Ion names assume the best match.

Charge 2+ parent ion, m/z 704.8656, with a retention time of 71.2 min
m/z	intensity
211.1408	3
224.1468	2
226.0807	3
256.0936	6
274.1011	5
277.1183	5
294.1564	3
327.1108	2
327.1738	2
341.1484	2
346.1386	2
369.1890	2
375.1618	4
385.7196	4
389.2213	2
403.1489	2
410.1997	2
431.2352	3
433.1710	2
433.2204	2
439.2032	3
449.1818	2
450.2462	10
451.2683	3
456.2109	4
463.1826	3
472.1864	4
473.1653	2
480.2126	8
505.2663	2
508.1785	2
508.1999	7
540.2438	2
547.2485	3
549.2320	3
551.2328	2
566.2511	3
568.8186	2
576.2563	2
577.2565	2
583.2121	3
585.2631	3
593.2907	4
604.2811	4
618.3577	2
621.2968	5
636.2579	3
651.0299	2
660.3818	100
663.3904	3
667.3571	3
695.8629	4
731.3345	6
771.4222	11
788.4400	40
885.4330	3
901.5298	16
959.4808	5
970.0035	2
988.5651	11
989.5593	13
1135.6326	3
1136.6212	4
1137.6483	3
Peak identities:
y3 450.2462
y5 660.3818
y6 788.4400
y7 901.5298
y7++ 451.2683
y8 988.5651
y9 1135.6326
b3 274.1011
b5 508.1999
b6 621.2968
b9 959.4808
y3-NH3 433.2204
y6-NH3 771.4222
y11-H2O++ 667.3571
b3-H2O 256.0936
b7-H2O 731.3345
a5 480.2126
a6 593.2907
prec-H2O++ 695.8629
internal-EF 277.1183
internal-IFQ 389.2213
Assignment: GSEFSIQPIFQR
ID confidence: high
PTMs: none; Chemical formula: C64H97N17O19; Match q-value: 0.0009; Source protein: Calcineurin-like phosphoesterase (SAMN05444388_102505, A0A1M5JGP1); Location: 1018-1029; Species: Flavobacterium johnsoniae; Order not fixed by the main ion series: G1-E3, P8-I9, F10-R12

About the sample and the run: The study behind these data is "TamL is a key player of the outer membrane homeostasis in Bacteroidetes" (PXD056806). The biological source of the sample is Flavobacterium johnsoniae. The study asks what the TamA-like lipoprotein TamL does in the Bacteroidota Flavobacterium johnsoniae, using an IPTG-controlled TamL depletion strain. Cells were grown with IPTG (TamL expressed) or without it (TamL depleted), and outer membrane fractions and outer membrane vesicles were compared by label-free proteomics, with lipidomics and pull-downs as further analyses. Sample conditions: medium: CYE medium. The peptides result from digestion with trypsin. Instrument | timsTOF Pro.